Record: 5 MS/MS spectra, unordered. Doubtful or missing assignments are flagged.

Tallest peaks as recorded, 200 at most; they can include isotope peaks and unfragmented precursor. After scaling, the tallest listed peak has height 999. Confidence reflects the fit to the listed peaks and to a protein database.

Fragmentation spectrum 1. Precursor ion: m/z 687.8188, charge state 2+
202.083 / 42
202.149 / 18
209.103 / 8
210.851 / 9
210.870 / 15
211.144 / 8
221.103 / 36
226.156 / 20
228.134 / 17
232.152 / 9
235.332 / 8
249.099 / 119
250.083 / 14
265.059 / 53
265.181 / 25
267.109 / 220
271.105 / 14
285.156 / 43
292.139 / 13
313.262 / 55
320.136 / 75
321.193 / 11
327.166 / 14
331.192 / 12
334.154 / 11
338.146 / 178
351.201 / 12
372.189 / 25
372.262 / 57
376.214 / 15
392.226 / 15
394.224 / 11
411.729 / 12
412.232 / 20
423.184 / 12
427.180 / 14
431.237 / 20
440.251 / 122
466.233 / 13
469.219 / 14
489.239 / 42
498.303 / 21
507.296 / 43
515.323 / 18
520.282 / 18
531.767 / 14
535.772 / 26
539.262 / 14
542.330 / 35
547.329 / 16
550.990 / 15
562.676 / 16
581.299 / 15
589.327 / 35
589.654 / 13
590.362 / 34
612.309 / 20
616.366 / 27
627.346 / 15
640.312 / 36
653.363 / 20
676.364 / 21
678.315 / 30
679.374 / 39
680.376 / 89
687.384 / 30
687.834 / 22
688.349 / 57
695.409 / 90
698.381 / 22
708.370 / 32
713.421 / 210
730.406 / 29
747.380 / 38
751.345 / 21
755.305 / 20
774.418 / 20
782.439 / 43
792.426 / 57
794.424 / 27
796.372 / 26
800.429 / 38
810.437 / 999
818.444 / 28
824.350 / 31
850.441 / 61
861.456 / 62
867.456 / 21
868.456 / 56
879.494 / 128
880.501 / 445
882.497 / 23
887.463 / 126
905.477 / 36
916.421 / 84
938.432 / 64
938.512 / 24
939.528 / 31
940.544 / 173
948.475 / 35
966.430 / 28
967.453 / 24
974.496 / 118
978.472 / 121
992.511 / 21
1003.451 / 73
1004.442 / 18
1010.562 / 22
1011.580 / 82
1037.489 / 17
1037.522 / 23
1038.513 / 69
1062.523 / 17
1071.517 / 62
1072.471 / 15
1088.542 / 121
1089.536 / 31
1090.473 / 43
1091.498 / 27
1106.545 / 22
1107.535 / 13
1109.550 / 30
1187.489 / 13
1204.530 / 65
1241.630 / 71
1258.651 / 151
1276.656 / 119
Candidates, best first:
1. GLNSSFETS(+79.97)PKK, probability 75%
2. GLNSSFET(+79.97)SPKK, probability 10%
Same sequence; the site is what is uncertain.
Identified fragments for the first candidate:
916.421 → y7
1003.451 → y8
1204.530 → y10
372.262 → y3
285.156 → b3
905.477 → y8-H3PO4
640.312 → y5
542.330 → y5-H3PO4
818.444 → y7-H3PO4
372.189 → b4
1106.545 → y10-H3PO4
751.345 → y6-H2O
992.511 → y9-H3PO4
1072.471 → y9-H2O
539.262 → y4
1187.489 → y10-NH3

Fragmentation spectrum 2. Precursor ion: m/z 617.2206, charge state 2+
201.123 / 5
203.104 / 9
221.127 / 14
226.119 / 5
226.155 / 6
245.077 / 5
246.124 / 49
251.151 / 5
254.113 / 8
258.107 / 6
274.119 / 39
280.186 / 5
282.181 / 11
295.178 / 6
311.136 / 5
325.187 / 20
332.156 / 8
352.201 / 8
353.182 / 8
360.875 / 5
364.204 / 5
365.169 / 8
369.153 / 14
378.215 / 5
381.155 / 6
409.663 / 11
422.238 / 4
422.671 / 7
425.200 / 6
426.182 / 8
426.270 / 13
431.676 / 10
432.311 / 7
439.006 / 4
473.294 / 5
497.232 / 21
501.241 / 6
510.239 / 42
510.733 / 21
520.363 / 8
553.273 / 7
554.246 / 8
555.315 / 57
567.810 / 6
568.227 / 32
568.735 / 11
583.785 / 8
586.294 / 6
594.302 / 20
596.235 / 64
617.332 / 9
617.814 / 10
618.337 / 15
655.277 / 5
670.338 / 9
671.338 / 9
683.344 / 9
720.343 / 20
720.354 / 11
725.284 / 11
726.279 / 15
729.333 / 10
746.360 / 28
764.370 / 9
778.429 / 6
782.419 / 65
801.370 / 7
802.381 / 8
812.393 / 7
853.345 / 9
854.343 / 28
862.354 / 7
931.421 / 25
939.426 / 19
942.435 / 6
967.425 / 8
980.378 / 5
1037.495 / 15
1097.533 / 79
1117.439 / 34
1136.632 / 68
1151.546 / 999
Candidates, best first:
1. SWTS(+79.97)PKSS(+79.97)GH, probability 45%
2. SWT(+79.97)SPKSS(+79.97)GH, probability 15%
3. S(+79.97)WTSPKSS(+79.97)GH, probability 10%
4. SWTS(+79.97)PKS(+79.97)SGH, probability 5%
Same sequence; the site is what is uncertain.
Identified fragments for the first candidate:
246.124 → a2
274.119 → b2
568.227 → prec-H3PO4²⁺
854.343 → b7
594.302 → y6-H3PO4
369.153 → y4-H3PO4
431.676 → y8-H3PO4²⁺
862.354 → y8-H3PO4
381.155 → y7-H3PO4²⁺
980.378 → b9-H3PO4

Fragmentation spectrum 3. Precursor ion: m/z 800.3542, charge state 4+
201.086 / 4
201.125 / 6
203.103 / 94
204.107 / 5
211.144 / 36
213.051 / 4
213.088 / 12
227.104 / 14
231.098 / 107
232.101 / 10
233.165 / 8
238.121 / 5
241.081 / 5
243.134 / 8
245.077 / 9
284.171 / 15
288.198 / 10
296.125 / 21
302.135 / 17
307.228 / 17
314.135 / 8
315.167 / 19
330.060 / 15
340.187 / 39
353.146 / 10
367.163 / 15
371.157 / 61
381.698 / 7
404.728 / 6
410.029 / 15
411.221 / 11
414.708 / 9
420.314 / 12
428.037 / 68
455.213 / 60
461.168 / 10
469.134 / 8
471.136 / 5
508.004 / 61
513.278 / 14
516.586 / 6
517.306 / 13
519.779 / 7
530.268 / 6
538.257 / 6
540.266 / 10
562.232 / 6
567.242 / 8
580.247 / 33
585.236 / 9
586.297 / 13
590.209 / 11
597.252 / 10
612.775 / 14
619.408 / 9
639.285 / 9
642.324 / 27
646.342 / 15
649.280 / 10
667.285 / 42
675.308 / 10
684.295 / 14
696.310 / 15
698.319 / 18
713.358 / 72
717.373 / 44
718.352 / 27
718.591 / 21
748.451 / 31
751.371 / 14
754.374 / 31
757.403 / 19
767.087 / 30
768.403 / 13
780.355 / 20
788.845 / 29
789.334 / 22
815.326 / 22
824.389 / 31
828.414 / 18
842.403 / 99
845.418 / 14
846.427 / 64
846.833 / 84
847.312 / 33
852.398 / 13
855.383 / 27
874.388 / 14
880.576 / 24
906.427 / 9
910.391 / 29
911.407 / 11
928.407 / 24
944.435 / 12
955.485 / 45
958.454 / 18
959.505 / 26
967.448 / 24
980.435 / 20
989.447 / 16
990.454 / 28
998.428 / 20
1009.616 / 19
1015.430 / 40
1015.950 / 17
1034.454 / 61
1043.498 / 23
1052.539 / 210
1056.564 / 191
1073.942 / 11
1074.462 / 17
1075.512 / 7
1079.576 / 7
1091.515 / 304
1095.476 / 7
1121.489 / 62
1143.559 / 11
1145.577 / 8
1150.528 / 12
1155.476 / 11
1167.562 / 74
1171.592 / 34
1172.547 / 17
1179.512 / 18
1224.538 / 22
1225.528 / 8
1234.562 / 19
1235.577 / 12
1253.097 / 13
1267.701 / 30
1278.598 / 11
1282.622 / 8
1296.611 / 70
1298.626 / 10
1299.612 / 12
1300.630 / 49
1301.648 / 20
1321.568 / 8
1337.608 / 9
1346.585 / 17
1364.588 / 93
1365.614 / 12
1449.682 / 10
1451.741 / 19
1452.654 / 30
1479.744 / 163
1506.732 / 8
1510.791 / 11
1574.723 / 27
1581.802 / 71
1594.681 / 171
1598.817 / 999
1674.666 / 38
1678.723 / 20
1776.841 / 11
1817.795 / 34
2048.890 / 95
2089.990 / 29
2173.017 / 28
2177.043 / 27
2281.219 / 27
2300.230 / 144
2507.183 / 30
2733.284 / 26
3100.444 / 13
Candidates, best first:
1. TEAS(+79.97)PESMLSPSHGSNPIEDPLEAETQHK, probability 80%
2. TEASPES(+79.97)MLSPSHGSNPIEDPLEAETQHK, probability 10%
3. TEASPESMLS(+79.97)PSHGSNPIEDPLEAETQHK, probability 5%
Same sequence; the site is what is uncertain.
Identified fragments for the first candidate:
1052.539 → y9
1594.681 → b16-H3PO4
231.098 → b2
842.403 → y7
2048.890 → b20-H3PO4
203.103 → a2
846.833 → b16²⁺
1167.562 → y10
713.358 → y6
1296.611 → y11
371.157 → b4-H3PO4
455.213 → internal-PIED
955.485 → y8
340.187 → internal-PIE
580.247 → internal-PSHGSN
824.389 → y7-H2O
2173.017 → y20
642.324 → y5
928.407 → b9-H3PO4
1043.498 → y19²⁺
815.326 → b8-H3PO4
296.125 → internal-PES-H2O
302.135 → b3
284.171 → y2
513.278 → y4
213.088 → b2-H2O
1150.528 → y10-NH3
411.221 → internal-PLEA
1278.598 → y11-H2O
1073.942 → b20²⁺
1143.559 → y21²⁺
232.101 → b2+i
540.266 → internal-PLEAE
597.252 → b6-H3PO4
1506.732 → y13
469.134 → b4
314.135 → internal-PES
204.107 → a2+i

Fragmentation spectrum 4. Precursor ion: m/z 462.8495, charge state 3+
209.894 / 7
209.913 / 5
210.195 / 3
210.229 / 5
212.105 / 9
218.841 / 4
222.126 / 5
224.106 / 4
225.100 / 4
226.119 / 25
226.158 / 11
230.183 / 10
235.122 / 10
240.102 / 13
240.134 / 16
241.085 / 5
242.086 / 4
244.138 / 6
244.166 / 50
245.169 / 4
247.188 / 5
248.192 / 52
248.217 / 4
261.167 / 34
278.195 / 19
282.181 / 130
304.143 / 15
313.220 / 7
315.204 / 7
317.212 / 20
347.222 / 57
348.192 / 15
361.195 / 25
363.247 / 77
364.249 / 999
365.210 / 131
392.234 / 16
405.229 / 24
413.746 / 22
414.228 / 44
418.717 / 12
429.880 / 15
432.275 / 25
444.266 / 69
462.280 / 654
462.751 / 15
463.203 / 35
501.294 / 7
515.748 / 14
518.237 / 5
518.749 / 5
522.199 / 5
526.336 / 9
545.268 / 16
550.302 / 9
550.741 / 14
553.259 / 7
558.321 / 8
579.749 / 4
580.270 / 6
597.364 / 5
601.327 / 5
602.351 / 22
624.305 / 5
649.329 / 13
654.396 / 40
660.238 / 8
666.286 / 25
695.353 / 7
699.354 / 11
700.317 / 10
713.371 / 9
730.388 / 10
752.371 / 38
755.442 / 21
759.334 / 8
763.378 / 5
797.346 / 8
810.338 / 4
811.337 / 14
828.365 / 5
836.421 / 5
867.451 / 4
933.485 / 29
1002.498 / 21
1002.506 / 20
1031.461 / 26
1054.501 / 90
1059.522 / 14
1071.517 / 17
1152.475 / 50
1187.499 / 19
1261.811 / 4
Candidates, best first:
1. TSS(+79.97)PHKEES(+79.97)PK, probability 85%
Identified fragments:
244.166 → y2
933.485 → y8-H3PO4
1031.461 → y8
1187.499 → y10-H3PO4
550.741 → y9-H3PO4²⁺
418.717 → y7-H3PO4²⁺
699.354 → y6-H3PO4
797.346 → y6
522.199 → y4-H2O
836.421 → y7-H3PO4
245.169 → y2+i

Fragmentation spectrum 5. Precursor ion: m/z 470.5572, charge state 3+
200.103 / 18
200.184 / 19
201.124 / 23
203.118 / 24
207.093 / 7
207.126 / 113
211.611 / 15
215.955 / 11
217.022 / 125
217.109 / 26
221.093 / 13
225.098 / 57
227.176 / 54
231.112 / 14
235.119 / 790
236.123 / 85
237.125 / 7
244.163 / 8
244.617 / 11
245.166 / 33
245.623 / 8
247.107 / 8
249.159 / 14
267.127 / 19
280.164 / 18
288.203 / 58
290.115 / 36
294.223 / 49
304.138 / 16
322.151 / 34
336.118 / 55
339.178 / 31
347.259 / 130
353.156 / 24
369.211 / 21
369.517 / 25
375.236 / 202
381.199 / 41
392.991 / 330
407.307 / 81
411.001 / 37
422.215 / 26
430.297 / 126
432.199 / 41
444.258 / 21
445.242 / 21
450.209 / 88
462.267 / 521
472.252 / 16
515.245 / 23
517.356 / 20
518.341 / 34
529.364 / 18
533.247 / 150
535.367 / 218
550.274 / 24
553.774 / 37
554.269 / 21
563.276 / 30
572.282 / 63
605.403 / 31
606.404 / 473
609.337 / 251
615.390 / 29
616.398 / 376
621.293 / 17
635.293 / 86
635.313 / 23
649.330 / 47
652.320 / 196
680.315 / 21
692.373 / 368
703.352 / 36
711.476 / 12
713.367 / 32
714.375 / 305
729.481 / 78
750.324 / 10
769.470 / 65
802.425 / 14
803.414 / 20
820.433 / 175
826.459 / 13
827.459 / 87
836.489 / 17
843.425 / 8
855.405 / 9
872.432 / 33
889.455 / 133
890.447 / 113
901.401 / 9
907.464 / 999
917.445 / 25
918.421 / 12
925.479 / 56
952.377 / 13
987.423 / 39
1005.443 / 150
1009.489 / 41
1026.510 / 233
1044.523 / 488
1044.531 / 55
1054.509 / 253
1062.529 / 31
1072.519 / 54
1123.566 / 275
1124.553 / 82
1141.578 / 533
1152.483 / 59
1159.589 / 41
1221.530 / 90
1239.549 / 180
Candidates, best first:
1. GIPHSQT(+79.97)FSSIR, probability 98%
Identified fragments:
907.464 → y8-H3PO4
1141.578 → y10-H3PO4
462.267 → y4
1044.523 → y9-H3PO4
692.373 → y6-H3PO4
609.337 → y5
375.236 → y3
1239.549 → y10
820.433 → y7-H3PO4
1005.443 → y8
450.209 → internal-PHSQ
288.203 → y2
987.423 → y8-H2O
703.352 → b7-H3PO4
322.151 → internal-PHS
353.156 → internal-HSQ
203.118 → b4²⁺
445.242 → y4-NH3
444.258 → y4-H2O
304.138 → internal-PHS-H2O

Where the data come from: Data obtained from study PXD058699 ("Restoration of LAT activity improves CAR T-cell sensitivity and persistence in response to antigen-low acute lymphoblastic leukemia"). Organism: Homo sapiens. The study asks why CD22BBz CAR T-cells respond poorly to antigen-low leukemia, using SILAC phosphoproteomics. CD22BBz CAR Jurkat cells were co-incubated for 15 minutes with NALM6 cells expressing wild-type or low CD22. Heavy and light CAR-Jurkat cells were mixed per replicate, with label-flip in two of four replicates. Proteins were proteolysed with trypsin. Instrument: Q Exactive HF-X. Charge deconvolution was applied to those fragments whose charge was readable.